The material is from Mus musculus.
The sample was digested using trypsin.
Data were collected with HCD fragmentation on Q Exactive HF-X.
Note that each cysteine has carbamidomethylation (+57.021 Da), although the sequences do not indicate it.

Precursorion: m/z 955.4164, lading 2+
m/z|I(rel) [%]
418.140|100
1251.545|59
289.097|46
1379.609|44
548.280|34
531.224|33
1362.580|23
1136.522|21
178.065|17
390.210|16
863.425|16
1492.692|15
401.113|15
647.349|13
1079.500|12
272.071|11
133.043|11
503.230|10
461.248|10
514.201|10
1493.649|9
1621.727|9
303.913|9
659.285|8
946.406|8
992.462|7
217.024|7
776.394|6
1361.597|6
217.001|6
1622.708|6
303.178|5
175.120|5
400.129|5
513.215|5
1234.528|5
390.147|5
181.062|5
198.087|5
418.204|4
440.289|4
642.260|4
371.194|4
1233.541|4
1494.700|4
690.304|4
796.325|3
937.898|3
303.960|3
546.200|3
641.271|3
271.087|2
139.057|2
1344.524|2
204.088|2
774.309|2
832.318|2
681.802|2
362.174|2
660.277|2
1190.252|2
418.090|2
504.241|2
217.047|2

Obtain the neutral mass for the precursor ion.
Neutral mass: 1908.818 Da; formula: (m/z − 1.00728) × 2.

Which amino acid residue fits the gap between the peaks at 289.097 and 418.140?
The spacing of 129.043 matches glutamate (E), whose residue mass is 129.043.

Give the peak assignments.
175.120 = y1; 303.178 = y2; 390.210 = y3; 461.248 = y4; 548.280 = y5; 647.349 = y6; 776.394 = y7; 863.425 = y8; 992.462 = y9; 1079.500 = y10; 1136.522 = y11; 1251.545 = y12; 1379.609 = y13; 690.304 = y13 2+; 1492.692 = y14; 1621.727 = y15; 289.097 = b2; 418.140 = b3; 531.224 = b4; 659.285 = b5; 774.309 = b6; 1233.541 = y12-H2O; 1234.528 = y12-NH3; 1361.597 = y13-H2O; 1362.580 = y13-NH3; 271.087 = b2-H2O; 272.071 = b2-NH3; 400.129 = b3-H2O; 401.113 = b3-NH3; 513.215 = b4-H2O; 514.201 = b4-NH3; 641.271 = b5-H2O; 642.260 = b5-NH3; 133.043 = a1; 390.147 = a3; 503.230 = a4; 946.406 = parent-H2O 2+; 371.194 = internal QEI

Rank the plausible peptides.
CQEIQN(deam)GSESEVSASQR
P(correct): 99%

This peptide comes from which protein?
Protein SGT1 homolog (Sugt1, Q9CX34), residues 122 to 138.

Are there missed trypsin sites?
No, none.

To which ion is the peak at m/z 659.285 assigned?
m/z 659.285 is b5: the first 5 residues (CQEIQ), charge 1+.

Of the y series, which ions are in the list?
y1, y2, y3, y4, y5, y6, y7, y8, y9, y10, y11, y12, y13, y14 and y15.